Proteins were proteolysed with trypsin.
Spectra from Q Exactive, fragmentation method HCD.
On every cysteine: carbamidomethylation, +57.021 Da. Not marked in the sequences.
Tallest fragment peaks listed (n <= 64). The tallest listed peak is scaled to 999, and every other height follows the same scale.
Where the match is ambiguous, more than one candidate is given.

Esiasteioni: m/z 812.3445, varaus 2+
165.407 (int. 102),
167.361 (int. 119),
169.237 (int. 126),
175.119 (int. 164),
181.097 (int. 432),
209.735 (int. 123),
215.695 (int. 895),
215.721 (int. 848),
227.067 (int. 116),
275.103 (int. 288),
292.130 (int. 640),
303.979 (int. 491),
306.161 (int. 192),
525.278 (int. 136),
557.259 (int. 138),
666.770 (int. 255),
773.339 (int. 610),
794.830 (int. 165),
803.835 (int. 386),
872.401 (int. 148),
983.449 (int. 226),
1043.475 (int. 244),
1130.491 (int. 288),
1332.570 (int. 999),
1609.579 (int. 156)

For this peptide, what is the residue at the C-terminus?
Arginine, symbol R.

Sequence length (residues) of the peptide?
It has 14 residues.

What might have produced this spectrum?
1. YQSDSGNVSENHMR (confidence 99%)

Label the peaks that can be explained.
175.119: y1 | 275.103: b2-NH3 | 292.130: b2 | 306.161: y2 | 557.259: y4 | 773.339: y6 | 803.835: precursor-NH3²⁺ | 872.401: y7 | 1043.475: y9 | 1130.491: y10 | 1332.570: y12